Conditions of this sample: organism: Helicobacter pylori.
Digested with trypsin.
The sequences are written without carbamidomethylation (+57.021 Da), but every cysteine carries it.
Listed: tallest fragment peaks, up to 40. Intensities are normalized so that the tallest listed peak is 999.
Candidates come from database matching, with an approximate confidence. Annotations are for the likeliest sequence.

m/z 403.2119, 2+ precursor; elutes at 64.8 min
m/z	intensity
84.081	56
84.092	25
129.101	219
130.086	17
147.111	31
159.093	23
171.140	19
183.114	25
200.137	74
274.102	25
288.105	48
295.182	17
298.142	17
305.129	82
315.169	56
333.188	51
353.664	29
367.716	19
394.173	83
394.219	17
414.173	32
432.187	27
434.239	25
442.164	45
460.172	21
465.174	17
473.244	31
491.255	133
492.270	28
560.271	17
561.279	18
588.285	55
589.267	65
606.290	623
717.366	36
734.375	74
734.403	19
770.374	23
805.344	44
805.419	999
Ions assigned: 84.08 (immonium K-NH3), 129.10 (y1-H2O+), 130.09 (y1-NH3+), 147.11 (y1+), 159.09 (immonium W), 183.11 (b2-NH3+), 200.14 (b2+), 274.10 (internal-DGT), 298.14 (b3-NH3+), 315.17 (b3+), 333.19 (y2+), 434.24 (y3+), 473.24 (b5+), 491.26 (y4+), 588.29 (y5-H2O+), 589.27 (y5-NH3+), 606.29 (y5+), 717.37 (y6-NH3+), 734.38 (y6+)
Best hit: AKDGTWK [0.99]
Modified residues: none
Elemental formula: C36H56N10O11
Calculated monoisotopic mass: 804.4130 Da
Matched intensity: 50%
Bonds covered: 6 of 6
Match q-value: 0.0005
Protein: Large ribosomal subunit protein bL32 (rpmF, P56054)
Residues: 30-36
Taxon: Helicobacter pylori
Measured neutral mass: 804.409 Da
Residues the ladder does not order: none